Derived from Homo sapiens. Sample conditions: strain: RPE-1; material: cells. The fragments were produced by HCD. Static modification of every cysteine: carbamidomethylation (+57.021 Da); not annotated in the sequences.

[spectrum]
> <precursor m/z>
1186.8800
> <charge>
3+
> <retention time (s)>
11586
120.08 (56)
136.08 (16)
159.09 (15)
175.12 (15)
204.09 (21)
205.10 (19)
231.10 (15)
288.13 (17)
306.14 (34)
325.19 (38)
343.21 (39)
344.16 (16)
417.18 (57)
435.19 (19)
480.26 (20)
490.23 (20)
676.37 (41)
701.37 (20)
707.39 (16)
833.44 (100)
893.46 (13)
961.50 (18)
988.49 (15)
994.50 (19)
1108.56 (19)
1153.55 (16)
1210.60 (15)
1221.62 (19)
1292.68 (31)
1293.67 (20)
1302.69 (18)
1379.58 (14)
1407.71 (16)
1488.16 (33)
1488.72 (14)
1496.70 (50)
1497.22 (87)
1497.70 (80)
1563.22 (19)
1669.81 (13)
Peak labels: y1 +R = 175.12, y3 +PA = 343.21, y4 +H = 480.26, y7 +PQQ = 833.44, y8 +Q = 961.50, y9 +F = 1108.56, y11 +AL = 1292.68, y12 +D = 1407.71, y25^2+ = 1496.70, b2 +GF = 205.10, b3 +T = 306.14, b4 +E = 435.19, b3-18 = 288.13, b4-18 = 417.18, internal-TE = 231.10, internal-DNFI = 490.23, immonium F = 120.08, immonium W = 159.09
Possible identities:
* GFTEMPTDNFIESSFWNFDALFQPQQHPAR via the M+1 peak (75%)
* GFTEMPTDNFIESSFWN(deam)FDALFQPQQHPAR (15%)
Taxon: Homo sapiens